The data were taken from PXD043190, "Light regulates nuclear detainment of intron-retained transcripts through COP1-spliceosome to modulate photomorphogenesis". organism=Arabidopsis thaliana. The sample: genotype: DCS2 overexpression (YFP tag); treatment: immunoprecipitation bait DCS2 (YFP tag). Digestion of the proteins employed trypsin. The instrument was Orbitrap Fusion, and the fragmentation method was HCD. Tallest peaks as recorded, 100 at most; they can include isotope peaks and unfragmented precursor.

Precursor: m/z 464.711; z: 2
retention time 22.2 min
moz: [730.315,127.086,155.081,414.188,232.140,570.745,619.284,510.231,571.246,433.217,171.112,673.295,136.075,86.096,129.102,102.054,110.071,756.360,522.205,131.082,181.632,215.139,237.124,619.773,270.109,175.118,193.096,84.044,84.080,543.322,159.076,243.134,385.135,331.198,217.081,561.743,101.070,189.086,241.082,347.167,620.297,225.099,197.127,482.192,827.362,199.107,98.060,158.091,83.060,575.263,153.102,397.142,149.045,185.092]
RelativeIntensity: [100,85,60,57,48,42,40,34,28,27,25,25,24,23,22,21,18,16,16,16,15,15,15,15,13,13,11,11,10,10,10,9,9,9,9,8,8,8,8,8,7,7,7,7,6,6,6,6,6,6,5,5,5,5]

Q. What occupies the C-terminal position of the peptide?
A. Residue: arginine (R).

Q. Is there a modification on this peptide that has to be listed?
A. Nope.

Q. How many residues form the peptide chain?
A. It contains 8 residues.

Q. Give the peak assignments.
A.
175.118  y1 +R
232.140  y2 +G
347.167  y3 +D
510.231  y4 +Y
673.295  y5 +Y
730.315  y6 +G
827.362  y7 +P
414.188  y7^2
199.107  b2 +TP
158.091  y1-NH3
171.112  a2
136.075  Y immonium

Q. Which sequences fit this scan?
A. TPGYYDGR (99%)

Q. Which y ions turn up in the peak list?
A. y1, y2, y3, y4, y5, y6 and y7.